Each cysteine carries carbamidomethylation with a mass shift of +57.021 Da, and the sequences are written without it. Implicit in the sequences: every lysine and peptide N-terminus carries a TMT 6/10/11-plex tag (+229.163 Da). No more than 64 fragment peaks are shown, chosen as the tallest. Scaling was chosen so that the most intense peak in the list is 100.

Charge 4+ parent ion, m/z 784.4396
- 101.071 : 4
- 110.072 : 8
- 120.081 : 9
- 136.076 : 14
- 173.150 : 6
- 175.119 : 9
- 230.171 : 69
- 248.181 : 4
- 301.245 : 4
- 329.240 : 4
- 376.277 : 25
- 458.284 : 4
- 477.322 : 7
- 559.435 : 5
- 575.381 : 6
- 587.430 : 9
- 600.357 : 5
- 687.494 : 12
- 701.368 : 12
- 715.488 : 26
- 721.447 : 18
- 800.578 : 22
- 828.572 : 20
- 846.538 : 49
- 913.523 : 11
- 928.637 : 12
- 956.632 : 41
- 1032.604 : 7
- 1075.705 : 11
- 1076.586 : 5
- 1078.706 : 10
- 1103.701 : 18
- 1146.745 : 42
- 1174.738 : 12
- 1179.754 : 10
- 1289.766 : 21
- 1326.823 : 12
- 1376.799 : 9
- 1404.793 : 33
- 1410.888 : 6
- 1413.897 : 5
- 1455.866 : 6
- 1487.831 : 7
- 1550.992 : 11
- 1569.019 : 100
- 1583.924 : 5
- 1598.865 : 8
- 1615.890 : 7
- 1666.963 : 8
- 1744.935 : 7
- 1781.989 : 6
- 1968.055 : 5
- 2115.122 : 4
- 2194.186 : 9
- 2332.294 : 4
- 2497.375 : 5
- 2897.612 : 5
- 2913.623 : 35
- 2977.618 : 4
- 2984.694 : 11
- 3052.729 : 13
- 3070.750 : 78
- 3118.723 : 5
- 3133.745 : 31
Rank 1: KQIQFADDM[Oxidation]QEFTKFPTK (prob. 0.99)
Modified residues: oxidation on M9
Molecular formula: C132[13C]16H232N28[15N]4O39S
Calculated monoisotopic mass: 3133.7293 Da
Matched intensity: 52%
Bonds covered: 16 of 17
From protein: S-adenosylhomocysteine hydrolase-like protein 1 (AHCYL1, O43865)
Measured neutral mass: 3133.729 Da
What each peak is:
101.071 Q immonium
120.081 F immonium
230.171 whole tag
376.277 y1
477.322 y2
559.435 a1
587.430 b1
687.494 a2
715.488 b2
721.447 y4
800.578 a3
828.572 b3
928.637 a4
956.632 b4
1075.705 a5
1078.706 y5
1103.701 b5
1146.745 a6
1174.738 b6
1179.754 y6
1289.766 b7
1326.823 y7
1376.799 a8
1404.793 b8
1455.866 y8
1487.831 b9-CH4SO
1583.924 y9
1615.890 b10-CH4SO
1666.963 y10-CH4SO
1744.935 b11-CH4SO
1781.989 y11-CH4SO
1968.055 y13-CH4SO
2115.122 y14-CH4SO
2497.375 b15-CH4SO

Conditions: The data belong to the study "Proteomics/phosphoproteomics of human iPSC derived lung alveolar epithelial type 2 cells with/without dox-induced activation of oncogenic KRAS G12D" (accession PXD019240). The sample derives from Homo sapiens. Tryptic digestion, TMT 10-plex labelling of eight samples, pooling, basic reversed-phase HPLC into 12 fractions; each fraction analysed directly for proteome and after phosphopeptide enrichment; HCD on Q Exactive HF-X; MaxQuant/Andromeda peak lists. Experimental condition: strain: iPSC line with NKX2-1 GFP and SFTPC tdTomato reporters; material: iPSC-derived alveolar epithelial type 2 cells; genotype: doxycycline-inducible KRAS G12D in AAVS1; extract: whole proteome; tmt mix: doxycycline vs vehicle. Proteolysis: trypsin. Data were collected on Q Exactive HF-X. Note that fragments of known charge are reported as if singly charged.